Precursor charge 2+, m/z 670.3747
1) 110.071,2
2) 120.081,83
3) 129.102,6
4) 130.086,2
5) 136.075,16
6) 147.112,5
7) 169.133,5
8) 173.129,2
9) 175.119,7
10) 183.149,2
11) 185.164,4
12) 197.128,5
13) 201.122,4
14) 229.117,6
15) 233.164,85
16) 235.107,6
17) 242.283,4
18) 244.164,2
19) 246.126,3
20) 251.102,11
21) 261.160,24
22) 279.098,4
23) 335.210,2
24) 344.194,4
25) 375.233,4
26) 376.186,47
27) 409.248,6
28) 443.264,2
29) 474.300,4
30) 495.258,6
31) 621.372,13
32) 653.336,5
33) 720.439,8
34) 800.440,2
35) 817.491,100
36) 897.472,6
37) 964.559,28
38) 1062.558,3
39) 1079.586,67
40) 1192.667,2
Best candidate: FIDFPVFVISR
Est. probability: 0.99
Lower-ranked matches: none
Mods: none
Formula: C67H98N14O15
Calculated mass: 1338.7336 Da
Error: +0.9 ppm
Intensity explained: 85%
Backbone bonds with an ion: 9 of 10
Observed mass: 1338.735 Da
Assignments:
1) 110.071,2 none
2) 120.081,83 imm. F
3) 129.102,6 none
4) 130.086,2 none
5) 136.075,16 none
6) 147.112,5 none
7) 169.133,5 int(PV-CO)
8) 173.129,2 int(IS-CO)
9) 175.119,7 y1
10) 183.149,2 none
11) 185.164,4 none
12) 197.128,5 int(PV)
13) 201.122,4 int(IS)
14) 229.117,6 int(ID)
15) 233.164,85 a2
16) 235.107,6 none
17) 242.283,4 none
18) 244.164,2 none
19) 246.126,3 none
20) 251.102,11 none
21) 261.160,24 b2
22) 279.098,4 none
23) 335.210,2 none
24) 344.194,4 int(FPV)
25) 375.233,4 y3
26) 376.186,47 b3
27) 409.248,6 y7++
28) 443.264,2 int(PVFV)
29) 474.300,4 y4
30) 495.258,6 none
31) 621.372,13 y5
32) 653.336,5 none
33) 720.439,8 y6
34) 800.440,2 none
35) 817.491,100 y7
36) 897.472,6 none
37) 964.559,28 y8
38) 1062.558,3 y9-NH3
39) 1079.586,67 y9
40) 1192.667,2 y10

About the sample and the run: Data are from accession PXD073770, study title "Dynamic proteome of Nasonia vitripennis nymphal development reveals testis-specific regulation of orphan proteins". The biological material was derived from Nasonia vitripennis. Digested with trypsin. Instrument: Q Exactive HF.